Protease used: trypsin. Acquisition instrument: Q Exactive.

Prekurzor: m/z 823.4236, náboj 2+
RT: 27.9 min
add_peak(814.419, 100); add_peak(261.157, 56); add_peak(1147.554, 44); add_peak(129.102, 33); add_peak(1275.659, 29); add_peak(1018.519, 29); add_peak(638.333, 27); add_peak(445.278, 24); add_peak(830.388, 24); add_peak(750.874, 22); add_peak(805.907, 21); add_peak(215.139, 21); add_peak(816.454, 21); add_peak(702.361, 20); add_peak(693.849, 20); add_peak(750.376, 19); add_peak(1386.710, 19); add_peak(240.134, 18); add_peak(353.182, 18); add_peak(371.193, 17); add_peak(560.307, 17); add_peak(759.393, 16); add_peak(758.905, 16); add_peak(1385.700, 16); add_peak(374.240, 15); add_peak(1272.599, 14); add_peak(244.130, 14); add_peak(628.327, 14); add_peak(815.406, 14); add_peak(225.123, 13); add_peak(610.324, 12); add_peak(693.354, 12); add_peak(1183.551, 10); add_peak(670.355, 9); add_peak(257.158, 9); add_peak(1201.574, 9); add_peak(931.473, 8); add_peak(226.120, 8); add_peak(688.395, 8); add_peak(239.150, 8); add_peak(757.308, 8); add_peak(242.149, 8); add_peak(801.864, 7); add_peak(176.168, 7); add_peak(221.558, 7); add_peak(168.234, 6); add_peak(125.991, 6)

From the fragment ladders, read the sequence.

Charge 2+ and m/z 823.4236 put the neutral mass of the precursor at 1644.833 Da.

The y-ion series, read from the C-terminus, with a start of 19.018 (water plus a proton):
y2 261.157: +242.139 = a gap, perhaps E + L/I, or K + N
y3 374.240: +113.083 = L/I
y4 445.278: +71.038 = A
y5 560.307: +115.029 = D
y6 688.395: +128.088 = K
y7 816.454: +128.059 = Q
y8 931.473: +115.019 = D
y9 1018.519: +87.046 = S
y10 1147.554: +129.035 = E
y11 1275.659: +128.105 = K
From the end of the y ladder to the whole peptide (MH+): 370.18 = an unresolved gap

Series: b; read from: N-terminus; start: a proton (1.007):
b? 371.193: +370.186 = an unresolved gap
b? 628.327: +257.134 = a gap, perhaps A + W, or E + K, or R + T
b? 830.388: +202.061 = a gap, perhaps A + M, or C + V, or D + S
b? 1201.574: +371.186 = an unresolved gap
b? 1272.599: +71.025 = A
b? 1385.700: +113.101 = L/I
From the end of the b ladder to the whole peptide (MH+, less water): 242.13 = a gap, perhaps E + L/I, or K + N

From these steps alone: <370.186>KESDQKDAL<242.139>. Read L as L or I.

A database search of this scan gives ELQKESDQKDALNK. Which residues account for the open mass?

370.186: ELQ, 370.185 by calculation
242.139: NK, 242.138 by calculation
The peptide's calculated mass is 1644.832 Da.

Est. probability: 0.99
Annotation: y2+ 261.157 | y3+ 374.240 | y4+ 445.278 | y5+ 560.307 | y6+ 688.395 | y7+ 816.454 | y8+ 931.473 | y9+ 1018.519 | y10+ 1147.554 | y11+ 1275.659 | y11++ 638.333 | y12++ 702.361 | y13++ 758.905 | b3+ 371.193 | b5+ 628.327 | b7+ 830.388 | b10+ 1201.574 | b11+ 1272.599 | b12+ 1385.700 | b12++ 693.354 | b13++ 750.376 | y1-H2O+ 129.102 | y2-NH3+ 244.130 | y12-NH3+ 1386.710 | y12-NH3++ 693.849 | b2-H2O+ 225.123 | b3-H2O+ 353.182 | b5-H2O+ 610.324 | b10-H2O+ 1183.551 | a2+ 215.139 | precursor-H2O++ 814.419 | int(LQ) 242.149 | b13++ isotope 750.874